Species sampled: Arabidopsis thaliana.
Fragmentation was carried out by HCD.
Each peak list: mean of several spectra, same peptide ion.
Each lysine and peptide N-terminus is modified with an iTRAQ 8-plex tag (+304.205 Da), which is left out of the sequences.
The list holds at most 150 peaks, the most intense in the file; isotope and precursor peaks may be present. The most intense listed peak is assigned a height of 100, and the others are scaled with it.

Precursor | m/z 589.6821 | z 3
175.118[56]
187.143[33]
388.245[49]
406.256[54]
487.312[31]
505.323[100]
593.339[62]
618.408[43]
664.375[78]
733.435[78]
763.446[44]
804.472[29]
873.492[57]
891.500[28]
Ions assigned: 505.32 [b2] | 733.44 [b4] | 664.38 [y6] | 593.34 [y5] | 873.49 [b6-H2O] | 175.12 [y1] | 406.26 [b1] | 763.45 [y7] | 618.41 [b3] | 487.31 [b2-H2O] | 804.47 [b5] | 891.50 [b6]
Assignment: TVIDASLVAGFTIR
Assignment confidence: 0.99
Elemental formula: C73[13C]7H135N20[15N]O23 | Theoretical neutral mass: 1766.0245 Da | Share of listed intensity explained: 89% | Bond coverage: 10 of 13 | Source protein: ATP synthase subunit delta, chloroplastic (ATPD, Q9SSS9) | Order taken from the database: G10-I13